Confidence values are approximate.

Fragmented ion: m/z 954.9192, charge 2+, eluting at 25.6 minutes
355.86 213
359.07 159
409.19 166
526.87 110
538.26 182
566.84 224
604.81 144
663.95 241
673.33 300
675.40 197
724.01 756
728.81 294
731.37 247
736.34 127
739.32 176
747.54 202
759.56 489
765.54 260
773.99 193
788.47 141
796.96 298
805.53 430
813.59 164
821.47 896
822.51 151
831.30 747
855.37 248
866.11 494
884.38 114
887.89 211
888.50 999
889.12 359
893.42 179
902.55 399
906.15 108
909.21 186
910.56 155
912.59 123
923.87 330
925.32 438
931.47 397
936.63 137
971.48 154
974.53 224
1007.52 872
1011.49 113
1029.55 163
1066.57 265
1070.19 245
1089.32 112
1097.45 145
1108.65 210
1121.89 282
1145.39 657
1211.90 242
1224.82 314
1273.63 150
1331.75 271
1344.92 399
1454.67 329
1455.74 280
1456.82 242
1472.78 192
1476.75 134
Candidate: SLVHQAEHADRSDVDDD - 0.99
Chemical formula: C76H117N25O33
Mass error: -0.4 ppm
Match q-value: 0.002
Precursor neutral mass: 1907.824 Da
Specificity: one end was not made by the enzyme
Marked peaks:
355.86 213 unknown
359.07 159 unknown
409.19 166 unknown
526.87 110 unknown
538.26 182 unknown
566.84 224 unknown
604.81 144 unknown
663.95 241 unknown
673.33 300 unknown
675.40 197 unknown
724.01 756 b13 2+
728.81 294 unknown
731.37 247 unknown
736.34 127 unknown
739.32 176 unknown
747.54 202 b7-H2O
759.56 489 unknown
765.54 260 b7
773.99 193 unknown
788.47 141 unknown
796.96 298 unknown
805.53 430 y14 2+
813.59 164 unknown
821.47 896 y7
822.51 151 y7 isotope
831.30 747 b15 2+
855.37 248 unknown
866.11 494 unknown
884.38 114 unknown
887.89 211 unknown
888.50 999 b16 2+
889.12 359 unknown
893.42 179 unknown
902.55 399 b8
906.15 108 unknown
909.21 186 unknown
910.56 155 unknown
912.59 123 unknown
923.87 330 unknown
925.32 438 unknown
931.47 397 unknown
936.63 137 unknown
971.48 154 unknown
974.53 224 unknown
1007.52 872 y9
1011.49 113 unknown
1029.55 163 unknown
1066.57 265 unknown
1070.19 245 unknown
1089.32 112 unknown
1097.45 145 unknown
1108.65 210 unknown
1121.89 282 unknown
1145.39 657 unknown
1211.90 242 unknown
1224.82 314 unknown
1273.63 150 y11
1331.75 271 b12
1344.92 399 unknown
1454.67 329 unknown
1455.74 280 unknown
1456.82 242 unknown
1472.78 192 y13
1476.75 134 unknown

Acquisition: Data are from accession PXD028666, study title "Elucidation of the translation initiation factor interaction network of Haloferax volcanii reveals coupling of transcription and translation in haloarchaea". The origin of the sample is Haloferax volcanii. Experimental condition: material: cytoplasmic extract, nickel affinity eluate; extract: His6-tag co-affinity isolation, tryptic digest. Digestion protease: trypsin. Fragment spectra were generated by CID and measured on LTQ Orbitrap Velos. The fragment scans are low resolution (about ±0.5 m/z).